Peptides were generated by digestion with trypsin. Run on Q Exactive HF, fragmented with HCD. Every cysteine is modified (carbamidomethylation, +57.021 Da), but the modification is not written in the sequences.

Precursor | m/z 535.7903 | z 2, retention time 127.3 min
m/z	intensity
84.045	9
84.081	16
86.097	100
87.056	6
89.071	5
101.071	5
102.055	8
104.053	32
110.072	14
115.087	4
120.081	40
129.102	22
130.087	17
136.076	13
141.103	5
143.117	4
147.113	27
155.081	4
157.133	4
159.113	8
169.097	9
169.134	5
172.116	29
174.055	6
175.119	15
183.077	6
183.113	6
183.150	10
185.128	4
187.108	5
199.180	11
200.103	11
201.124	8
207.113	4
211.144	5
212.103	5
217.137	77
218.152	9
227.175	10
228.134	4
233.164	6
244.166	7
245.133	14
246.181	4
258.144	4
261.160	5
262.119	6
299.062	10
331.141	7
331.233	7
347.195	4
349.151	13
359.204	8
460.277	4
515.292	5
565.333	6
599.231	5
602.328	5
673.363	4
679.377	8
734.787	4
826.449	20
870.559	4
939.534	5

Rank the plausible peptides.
{"MLFNSFIAK": 0.99}

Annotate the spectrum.
immonium K-NH3	84.081
immonium L/I	86.097
immonium N	87.056
immonium M	104.053
immonium F	120.081
y1-H2O	129.102
y1-NH3	130.087
y1	147.113
internal-IA-CO	157.133
internal-IA	185.128
y2-NH3	201.124
a2	217.137
y2	218.152
internal-LF-CO	233.164
b2	245.133
internal-LF	261.160
internal-FN	262.119
internal-FNS-H2O	331.141
y3	331.233
internal-FNS	349.151
y5	565.333
y6	679.377
y7	826.449
y8	939.534

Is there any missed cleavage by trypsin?
Zero.